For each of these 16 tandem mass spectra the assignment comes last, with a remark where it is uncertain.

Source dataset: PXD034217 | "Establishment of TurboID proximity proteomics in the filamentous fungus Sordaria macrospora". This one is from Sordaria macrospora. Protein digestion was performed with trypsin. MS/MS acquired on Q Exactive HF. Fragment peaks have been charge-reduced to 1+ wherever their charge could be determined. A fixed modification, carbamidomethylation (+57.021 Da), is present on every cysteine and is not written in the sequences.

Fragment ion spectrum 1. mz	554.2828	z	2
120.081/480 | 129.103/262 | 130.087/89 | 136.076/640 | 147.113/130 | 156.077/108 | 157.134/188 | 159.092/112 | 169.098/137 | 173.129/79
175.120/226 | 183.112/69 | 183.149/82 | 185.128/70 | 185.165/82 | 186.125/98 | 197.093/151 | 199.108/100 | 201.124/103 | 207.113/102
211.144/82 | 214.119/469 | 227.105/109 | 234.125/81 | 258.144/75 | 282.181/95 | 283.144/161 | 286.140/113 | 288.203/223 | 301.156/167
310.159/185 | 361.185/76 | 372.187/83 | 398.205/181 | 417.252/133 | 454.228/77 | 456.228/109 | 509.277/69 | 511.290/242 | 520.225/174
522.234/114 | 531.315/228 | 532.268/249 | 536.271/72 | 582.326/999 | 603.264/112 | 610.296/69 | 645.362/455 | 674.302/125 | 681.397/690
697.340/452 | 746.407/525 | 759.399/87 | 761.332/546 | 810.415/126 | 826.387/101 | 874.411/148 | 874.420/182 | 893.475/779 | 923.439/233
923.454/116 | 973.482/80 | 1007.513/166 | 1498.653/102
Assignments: 175.120 (y1 +R), 697.340 (y5), 826.387 (y6 +E), 923.439 (y7 +P), 185.128 (b2 +AL), 282.181 (b3 +P), 157.134 (a2), 120.081 (immonium F)
Proposed peptide: ALPEFFNNR
Conf.: 50%

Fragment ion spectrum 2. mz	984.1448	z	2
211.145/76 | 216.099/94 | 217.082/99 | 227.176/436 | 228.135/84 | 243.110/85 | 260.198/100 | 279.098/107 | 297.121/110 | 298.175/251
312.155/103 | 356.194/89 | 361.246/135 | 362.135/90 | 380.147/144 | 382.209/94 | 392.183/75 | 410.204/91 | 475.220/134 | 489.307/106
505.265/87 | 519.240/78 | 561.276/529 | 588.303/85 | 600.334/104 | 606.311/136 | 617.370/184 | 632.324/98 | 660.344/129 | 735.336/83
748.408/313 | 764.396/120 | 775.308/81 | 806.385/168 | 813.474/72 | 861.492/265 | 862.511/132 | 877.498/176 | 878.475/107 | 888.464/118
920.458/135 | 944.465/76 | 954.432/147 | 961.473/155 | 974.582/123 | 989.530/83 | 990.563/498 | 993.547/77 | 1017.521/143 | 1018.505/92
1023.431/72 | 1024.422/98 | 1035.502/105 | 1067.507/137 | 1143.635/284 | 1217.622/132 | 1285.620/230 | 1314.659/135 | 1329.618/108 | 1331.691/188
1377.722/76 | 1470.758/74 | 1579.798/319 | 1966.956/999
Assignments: -
Proposed peptide: unassigned

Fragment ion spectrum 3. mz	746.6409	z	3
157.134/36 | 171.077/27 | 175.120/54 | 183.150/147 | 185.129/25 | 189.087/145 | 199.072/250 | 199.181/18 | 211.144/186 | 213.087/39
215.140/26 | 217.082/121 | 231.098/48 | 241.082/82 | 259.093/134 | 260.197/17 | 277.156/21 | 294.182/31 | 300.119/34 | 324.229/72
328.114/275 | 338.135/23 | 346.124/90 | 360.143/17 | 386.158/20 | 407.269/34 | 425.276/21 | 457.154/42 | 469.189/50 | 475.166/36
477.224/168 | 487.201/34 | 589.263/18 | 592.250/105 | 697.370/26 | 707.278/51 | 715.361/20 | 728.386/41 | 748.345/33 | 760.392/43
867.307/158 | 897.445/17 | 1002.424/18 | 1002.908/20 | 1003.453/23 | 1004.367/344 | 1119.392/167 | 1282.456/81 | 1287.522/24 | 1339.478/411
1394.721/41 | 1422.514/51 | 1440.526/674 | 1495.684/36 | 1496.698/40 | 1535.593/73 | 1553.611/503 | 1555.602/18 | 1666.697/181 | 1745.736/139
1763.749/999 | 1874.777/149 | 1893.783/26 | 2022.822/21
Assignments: -
Proposed peptide: not identified

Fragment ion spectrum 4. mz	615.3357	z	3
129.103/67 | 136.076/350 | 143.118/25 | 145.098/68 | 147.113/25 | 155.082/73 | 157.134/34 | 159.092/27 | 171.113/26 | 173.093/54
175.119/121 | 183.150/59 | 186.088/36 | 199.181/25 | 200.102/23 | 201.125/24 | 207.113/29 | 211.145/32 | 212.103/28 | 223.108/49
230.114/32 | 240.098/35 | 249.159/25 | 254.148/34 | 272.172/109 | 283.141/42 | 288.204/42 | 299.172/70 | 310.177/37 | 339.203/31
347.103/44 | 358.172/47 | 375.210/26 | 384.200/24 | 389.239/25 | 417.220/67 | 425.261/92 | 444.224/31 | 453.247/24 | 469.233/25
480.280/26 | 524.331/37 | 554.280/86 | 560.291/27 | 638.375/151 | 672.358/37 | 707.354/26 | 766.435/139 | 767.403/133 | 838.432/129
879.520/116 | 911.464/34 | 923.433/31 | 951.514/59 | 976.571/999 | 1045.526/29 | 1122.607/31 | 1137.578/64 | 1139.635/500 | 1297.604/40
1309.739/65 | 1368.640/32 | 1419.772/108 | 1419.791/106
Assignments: -
Proposed peptide: no reliable match

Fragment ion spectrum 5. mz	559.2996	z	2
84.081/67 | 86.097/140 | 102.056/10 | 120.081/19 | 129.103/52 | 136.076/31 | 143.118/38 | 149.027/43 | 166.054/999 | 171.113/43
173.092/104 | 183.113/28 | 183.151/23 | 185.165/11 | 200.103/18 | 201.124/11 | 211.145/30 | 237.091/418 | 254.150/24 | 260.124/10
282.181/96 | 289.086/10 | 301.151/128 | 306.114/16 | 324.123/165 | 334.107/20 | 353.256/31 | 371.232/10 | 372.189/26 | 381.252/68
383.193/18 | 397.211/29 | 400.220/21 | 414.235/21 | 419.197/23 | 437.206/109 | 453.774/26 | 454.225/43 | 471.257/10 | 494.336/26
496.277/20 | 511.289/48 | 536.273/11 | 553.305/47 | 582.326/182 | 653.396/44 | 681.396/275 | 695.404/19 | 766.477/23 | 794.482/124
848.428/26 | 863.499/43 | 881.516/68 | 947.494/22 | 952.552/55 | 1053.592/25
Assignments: -
Proposed peptide: unassigned

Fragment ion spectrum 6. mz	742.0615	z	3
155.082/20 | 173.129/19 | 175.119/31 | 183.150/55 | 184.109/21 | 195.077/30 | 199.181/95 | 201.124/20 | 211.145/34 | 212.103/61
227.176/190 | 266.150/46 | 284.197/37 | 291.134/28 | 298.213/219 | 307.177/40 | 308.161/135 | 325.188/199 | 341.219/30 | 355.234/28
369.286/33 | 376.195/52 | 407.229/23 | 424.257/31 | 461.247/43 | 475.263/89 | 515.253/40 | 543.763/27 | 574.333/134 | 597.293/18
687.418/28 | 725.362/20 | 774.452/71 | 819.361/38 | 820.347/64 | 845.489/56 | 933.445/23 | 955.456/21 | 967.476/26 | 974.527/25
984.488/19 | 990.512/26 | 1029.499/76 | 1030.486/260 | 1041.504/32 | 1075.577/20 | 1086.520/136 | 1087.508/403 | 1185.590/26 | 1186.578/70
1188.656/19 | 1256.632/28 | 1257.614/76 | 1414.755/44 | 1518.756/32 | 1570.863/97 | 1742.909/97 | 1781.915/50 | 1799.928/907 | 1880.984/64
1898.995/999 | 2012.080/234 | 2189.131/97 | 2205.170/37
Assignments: -
Proposed peptide: not identified

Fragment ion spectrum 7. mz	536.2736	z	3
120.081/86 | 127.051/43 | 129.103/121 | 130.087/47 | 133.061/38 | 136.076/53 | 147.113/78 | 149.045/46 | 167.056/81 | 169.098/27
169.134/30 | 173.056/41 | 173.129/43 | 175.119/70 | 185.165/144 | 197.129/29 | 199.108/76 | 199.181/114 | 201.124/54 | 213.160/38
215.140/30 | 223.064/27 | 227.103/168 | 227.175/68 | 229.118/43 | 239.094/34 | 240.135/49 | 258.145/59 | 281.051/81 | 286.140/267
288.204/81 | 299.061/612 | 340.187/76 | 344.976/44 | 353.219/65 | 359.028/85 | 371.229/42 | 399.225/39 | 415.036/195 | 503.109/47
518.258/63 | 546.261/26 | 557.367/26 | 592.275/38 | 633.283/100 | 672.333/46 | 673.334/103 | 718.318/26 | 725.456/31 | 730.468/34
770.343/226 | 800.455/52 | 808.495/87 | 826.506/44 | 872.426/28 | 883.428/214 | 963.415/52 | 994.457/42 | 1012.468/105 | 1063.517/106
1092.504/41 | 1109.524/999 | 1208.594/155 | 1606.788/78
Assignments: -
Proposed peptide: no reliable match

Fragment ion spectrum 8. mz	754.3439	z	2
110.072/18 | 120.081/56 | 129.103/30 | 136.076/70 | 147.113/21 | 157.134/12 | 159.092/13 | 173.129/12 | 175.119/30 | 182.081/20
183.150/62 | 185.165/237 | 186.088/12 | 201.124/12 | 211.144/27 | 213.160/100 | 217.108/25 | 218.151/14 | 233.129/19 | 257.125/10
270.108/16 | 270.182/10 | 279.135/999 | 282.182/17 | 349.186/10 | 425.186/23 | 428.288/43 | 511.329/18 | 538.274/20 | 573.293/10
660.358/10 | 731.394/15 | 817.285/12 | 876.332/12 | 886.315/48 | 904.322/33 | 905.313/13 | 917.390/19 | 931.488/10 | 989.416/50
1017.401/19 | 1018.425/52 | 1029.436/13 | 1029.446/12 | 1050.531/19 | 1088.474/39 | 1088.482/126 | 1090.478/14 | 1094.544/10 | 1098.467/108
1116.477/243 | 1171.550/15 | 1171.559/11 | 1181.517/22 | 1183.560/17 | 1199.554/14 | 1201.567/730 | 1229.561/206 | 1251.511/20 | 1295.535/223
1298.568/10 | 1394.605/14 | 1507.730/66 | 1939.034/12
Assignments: -
Proposed peptide: no reliable match

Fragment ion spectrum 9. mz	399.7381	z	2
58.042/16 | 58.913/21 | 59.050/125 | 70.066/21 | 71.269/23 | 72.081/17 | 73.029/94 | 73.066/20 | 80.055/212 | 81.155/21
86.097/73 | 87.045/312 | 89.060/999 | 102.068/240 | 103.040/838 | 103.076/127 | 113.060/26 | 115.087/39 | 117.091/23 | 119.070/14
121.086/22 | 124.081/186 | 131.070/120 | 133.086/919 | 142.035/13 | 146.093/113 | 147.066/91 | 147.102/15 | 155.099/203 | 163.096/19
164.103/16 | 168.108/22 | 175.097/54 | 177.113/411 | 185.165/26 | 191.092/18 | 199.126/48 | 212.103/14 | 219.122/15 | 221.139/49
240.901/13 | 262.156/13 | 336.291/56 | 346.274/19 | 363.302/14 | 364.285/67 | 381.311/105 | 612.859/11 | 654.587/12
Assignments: -
Proposed peptide: no reliable match

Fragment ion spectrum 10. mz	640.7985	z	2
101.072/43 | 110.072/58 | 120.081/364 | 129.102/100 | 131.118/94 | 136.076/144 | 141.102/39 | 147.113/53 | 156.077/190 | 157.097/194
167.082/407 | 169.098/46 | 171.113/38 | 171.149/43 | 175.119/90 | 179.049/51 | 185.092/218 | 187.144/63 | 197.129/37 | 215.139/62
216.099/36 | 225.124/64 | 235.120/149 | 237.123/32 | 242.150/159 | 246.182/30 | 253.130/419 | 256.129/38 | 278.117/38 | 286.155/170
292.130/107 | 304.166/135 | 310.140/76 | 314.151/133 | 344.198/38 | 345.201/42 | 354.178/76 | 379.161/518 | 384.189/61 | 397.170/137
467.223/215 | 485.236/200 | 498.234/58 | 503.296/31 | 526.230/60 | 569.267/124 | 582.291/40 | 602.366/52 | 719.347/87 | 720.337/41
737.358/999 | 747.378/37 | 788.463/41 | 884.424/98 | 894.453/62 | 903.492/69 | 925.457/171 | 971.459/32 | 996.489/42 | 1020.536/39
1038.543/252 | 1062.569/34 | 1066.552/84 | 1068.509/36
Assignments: -
Proposed peptide: none found

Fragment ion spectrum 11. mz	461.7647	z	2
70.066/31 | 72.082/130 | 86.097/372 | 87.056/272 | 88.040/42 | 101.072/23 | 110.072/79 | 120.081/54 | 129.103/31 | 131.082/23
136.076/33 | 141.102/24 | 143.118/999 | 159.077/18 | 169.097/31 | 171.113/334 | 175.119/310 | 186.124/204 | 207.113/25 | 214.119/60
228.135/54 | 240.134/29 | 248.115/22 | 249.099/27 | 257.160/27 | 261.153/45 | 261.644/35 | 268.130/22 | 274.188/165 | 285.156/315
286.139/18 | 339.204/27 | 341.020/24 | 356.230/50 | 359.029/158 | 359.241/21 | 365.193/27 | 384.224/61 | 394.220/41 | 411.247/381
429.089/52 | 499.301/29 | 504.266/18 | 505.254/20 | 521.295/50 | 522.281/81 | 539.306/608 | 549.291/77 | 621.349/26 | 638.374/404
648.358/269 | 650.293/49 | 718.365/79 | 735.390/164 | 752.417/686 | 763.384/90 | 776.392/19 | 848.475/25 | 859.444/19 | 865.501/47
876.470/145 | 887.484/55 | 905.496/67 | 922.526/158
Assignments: -
Proposed peptide: no confident match

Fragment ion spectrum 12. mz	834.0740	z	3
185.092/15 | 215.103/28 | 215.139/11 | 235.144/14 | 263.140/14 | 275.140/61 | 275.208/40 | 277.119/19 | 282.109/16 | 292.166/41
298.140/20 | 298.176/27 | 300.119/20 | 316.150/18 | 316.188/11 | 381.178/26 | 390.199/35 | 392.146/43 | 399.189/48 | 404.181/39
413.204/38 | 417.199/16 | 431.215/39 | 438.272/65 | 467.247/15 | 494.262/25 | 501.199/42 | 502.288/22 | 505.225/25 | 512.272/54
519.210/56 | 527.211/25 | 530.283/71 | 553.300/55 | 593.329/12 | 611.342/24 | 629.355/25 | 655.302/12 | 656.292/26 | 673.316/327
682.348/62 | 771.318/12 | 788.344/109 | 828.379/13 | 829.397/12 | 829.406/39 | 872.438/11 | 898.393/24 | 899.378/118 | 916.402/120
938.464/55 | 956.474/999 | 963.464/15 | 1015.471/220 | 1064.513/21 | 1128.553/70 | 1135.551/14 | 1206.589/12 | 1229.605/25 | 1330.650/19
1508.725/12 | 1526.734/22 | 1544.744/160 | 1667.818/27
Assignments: -
Proposed peptide: no reliable match

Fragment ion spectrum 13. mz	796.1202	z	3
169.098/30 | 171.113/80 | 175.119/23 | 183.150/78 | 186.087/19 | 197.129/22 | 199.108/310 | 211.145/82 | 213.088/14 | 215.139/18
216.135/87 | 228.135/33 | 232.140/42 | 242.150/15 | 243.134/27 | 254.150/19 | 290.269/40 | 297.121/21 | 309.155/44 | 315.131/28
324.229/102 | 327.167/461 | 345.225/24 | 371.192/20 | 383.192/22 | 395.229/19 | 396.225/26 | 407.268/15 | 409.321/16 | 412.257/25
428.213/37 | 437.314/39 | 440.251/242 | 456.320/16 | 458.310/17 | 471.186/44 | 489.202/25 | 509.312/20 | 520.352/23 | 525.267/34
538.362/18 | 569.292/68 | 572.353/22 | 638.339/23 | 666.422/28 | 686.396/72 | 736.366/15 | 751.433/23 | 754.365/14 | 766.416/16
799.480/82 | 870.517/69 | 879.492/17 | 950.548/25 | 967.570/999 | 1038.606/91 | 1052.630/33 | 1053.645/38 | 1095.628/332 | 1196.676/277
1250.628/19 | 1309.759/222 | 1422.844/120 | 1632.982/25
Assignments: -
Proposed peptide: unknown

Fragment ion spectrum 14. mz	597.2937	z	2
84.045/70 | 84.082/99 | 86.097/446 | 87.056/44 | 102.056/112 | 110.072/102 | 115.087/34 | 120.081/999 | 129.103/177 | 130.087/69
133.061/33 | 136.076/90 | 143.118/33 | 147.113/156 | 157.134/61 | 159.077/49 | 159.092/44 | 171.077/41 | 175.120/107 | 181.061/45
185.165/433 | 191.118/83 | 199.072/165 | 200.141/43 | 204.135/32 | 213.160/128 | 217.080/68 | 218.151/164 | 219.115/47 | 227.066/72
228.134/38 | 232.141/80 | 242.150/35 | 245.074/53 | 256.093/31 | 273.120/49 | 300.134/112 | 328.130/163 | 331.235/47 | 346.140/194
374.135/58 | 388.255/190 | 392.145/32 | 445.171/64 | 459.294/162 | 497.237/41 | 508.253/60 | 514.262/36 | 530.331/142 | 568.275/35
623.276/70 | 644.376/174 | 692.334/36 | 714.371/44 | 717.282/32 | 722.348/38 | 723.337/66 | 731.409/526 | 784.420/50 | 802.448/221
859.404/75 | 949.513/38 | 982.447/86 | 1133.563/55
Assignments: -
Proposed peptide: not identified

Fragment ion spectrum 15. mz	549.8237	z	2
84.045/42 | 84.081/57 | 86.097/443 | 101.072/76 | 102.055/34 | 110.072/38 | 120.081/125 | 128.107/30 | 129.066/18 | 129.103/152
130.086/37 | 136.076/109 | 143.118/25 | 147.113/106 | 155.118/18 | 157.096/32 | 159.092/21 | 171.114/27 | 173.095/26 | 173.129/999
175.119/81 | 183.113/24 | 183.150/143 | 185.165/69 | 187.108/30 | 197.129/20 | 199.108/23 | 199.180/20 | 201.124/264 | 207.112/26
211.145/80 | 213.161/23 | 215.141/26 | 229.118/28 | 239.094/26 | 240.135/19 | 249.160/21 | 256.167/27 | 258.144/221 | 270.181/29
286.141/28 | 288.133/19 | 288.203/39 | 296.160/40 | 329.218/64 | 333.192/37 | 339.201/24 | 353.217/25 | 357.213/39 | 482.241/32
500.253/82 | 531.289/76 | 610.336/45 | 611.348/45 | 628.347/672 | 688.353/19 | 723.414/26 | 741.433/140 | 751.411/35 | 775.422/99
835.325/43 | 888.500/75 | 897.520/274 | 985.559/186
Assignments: 147.113 (y1 +K), 333.192 (y2 +W), 531.289 (y4 +PT), 628.347 (y5 +P), 741.433 (y6 +L), 897.520 (y8 +GV), 201.124 (b2 +TV), 258.144 (b3 +G), 357.213 (b4 +V), 129.103 (y1-H2O), 130.086 (y1-NH3), 610.336 (y5-H2O), 723.414 (y6-H2O), 183.113 (b2-H2O), 240.135 (b3-H2O), 339.201 (b4-H2O), 173.129 (a2), 329.218 (a4), 157.096 (internal VG), 171.114 (internal PT-CO), 183.150 (internal LP-CO), 185.165 (internal VL-CO), 199.108 (internal PT), 211.145 (internal LP), 213.161 (internal VL), 256.167 (internal VGV), 270.181 (internal GVL), 288.133 (internal TW), 296.160 (internal PPT), 482.241 (internal PPTW), 84.081 (immonium K-NH3), 86.097 (immonium L/I), 159.092 (immonium W)
Proposed peptide: TVGVLPPTWK via the M+1 peak
Conf.: 90%

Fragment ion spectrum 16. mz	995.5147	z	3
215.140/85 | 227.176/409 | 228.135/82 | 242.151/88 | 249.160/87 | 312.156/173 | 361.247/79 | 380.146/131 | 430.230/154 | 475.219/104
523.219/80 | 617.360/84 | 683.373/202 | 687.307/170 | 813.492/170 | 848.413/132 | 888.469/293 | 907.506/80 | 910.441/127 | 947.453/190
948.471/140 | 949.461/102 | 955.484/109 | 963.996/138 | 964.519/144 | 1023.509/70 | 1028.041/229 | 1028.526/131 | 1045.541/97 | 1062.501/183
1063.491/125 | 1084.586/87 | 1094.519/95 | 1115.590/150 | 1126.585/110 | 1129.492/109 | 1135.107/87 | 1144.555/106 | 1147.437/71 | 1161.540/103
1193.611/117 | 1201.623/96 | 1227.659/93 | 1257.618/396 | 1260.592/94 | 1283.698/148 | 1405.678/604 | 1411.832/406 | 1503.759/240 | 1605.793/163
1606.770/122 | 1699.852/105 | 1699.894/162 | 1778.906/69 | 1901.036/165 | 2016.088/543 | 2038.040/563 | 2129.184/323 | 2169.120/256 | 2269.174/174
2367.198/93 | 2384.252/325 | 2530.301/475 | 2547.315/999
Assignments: -
Proposed peptide: no peptide assigned